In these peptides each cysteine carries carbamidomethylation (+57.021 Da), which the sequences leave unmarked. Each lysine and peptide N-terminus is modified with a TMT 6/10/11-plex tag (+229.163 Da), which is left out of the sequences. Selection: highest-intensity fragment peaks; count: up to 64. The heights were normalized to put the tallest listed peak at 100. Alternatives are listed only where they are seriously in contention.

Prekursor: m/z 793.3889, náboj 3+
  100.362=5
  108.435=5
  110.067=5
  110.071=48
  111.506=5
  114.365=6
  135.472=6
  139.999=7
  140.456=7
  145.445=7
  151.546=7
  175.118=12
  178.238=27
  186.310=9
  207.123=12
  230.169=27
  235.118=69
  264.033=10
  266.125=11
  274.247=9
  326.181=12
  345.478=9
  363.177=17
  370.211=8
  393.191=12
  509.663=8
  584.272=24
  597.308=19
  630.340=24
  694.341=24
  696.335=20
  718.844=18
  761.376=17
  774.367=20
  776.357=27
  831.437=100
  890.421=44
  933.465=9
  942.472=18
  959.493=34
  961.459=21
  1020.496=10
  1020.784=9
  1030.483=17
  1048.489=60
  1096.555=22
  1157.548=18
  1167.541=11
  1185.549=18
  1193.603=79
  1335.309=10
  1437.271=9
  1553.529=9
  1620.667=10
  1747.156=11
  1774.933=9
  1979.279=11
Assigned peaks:
mz,ion
175.118,y1
393.191,y3
831.437,y7
959.493,y8
1096.555,y9
1193.603,y10
597.308,y10++
630.340,b4
761.376,b5
890.421,b6
961.459,b7
1048.489,b8
1185.549,b9
774.367,b12++
942.472,y8-NH3
1030.483,b8-H2O
1167.541,b9-H2O
584.272,b9-H2O++
933.465,a7
1020.496,a8
1157.548,a9
207.123,int HP-CO
235.118,int HP
266.125,int HQ
363.177,int PHQ
110.071,imm(H)
230.169,cleaved tag
Sequence: ANTNMEASHPHQPVLEMSR, probability 99%
Backbone bonds with an ion: 11 of 18
Protein's organism: Felis catus
Precursor neutral mass: 2377.145 Da

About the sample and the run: Sample from Felis catus. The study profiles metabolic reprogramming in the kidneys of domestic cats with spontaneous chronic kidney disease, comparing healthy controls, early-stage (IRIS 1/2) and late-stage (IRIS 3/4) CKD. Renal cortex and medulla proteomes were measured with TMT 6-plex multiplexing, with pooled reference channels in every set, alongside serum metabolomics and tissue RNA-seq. Recorded for this sample: material: kidney cortex. Enzymatic digestion was performed using trypsin. What were the spectra measured on? Orbitrap Fusion Lumos.